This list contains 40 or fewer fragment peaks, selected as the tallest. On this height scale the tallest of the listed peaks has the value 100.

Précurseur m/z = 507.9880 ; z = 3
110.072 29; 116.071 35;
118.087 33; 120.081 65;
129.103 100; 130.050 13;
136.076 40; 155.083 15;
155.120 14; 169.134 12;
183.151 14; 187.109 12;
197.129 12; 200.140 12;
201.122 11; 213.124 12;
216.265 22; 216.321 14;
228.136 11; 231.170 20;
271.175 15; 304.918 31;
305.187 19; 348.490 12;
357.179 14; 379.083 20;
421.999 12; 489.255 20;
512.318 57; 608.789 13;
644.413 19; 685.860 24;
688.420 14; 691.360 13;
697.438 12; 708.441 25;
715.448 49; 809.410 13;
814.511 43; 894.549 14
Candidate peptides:
* AKAVAAPVVAARSVLV - very strong
Modifications: none
Monoisotopic mass: 1520.9402 Da
Intensity explained: 33%
Cleavages seen: 9 of 15
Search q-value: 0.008
Organism: Hermetia illucens
Observed mass: 1520.942 Da
Peaks accounted for:
y1: 118.087
b2: 200.140
y2: 231.170
b3: 271.175
b7++: 305.187
b6: 512.318
y6: 644.413
y7-H2O: 697.438
b8: 708.441
y7: 715.448
y8: 814.511

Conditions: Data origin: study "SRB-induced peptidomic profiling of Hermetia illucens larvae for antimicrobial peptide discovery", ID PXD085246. This sample is of Hermetia illucens origin. Conditions of this sample: material: whole larvae; time: fifth-instar larvae, 24 h after challenge; treatment: untreated control; extract: 8 M urea lysate, ultrafiltration filtrate (peptides). A protease was not used on the sample before the peptides were measured. The fragmentation method was HCD, and the measurements were made on Q Exactive HF-X.